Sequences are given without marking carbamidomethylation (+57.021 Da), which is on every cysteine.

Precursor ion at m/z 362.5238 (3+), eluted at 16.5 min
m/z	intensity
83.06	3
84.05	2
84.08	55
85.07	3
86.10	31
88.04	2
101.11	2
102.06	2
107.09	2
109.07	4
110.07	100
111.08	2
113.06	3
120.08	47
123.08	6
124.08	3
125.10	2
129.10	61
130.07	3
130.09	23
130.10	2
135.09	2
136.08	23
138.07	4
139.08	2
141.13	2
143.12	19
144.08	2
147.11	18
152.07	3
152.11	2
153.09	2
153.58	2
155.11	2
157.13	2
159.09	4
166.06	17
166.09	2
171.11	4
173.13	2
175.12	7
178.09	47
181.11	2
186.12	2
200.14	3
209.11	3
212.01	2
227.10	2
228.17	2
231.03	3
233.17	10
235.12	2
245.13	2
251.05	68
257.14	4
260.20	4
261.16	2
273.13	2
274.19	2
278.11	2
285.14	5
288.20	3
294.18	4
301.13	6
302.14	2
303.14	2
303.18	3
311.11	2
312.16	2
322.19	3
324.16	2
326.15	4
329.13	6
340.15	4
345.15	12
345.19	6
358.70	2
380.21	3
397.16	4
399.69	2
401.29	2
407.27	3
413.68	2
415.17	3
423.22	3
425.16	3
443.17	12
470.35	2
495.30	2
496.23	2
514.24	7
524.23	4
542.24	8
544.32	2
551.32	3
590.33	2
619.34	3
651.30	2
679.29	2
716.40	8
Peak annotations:
y1 +K	147.11
y2 +I	260.20
y3 +F	407.27
y4 +H	544.32
b1 +[Formyl]-H	166.06
b2 +Y	329.13
b3 +N	443.17
b4 +V	542.24
b5 +H	679.29
b5²⁺	340.15
b6²⁺ +F	413.68
y1-H2O	129.10
y1-NH3	130.09
b2-H2O	311.11
b3-H2O	425.16
b4-H2O	524.23
a1	138.07
a2	301.13
a3	415.17
a4	514.24
a5	651.30
int(FI-CO)	233.17
int(HF-CO)	257.14
int(FI)	261.16
int(YN)	278.11
int(HF)	285.14
immonium K-NH3	84.08
immonium L/I	86.10
immonium K	101.11
immonium H	110.07
immonium F	120.08
immonium Y	136.08
Possible sequences: {"[Formyl]-HYNVHFIK": "85%"}
PTMs: formylation on the N-terminus | Formula: C52H72N14O12 | Calculated monoisotopic mass: 1084.5454 Da | Precursor error: +3.8 ppm | Intensity explained: 60% | Cleavages seen: 7 of 7 | Residues the ladder does not order: none

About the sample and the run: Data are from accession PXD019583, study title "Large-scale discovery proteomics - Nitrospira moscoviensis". Species of origin: Nitrospira moscoviensis. The sample: strain: M-1; genome: NZ_CP011801.1; material: cells; medium: NOB mineral salts medium with nitrite; setting: membrane bioreactor, steady state; extract: membrane protein fraction (DDM solubilised). The proteins were cleaved with trypsin. Instrument used: Q Exactive.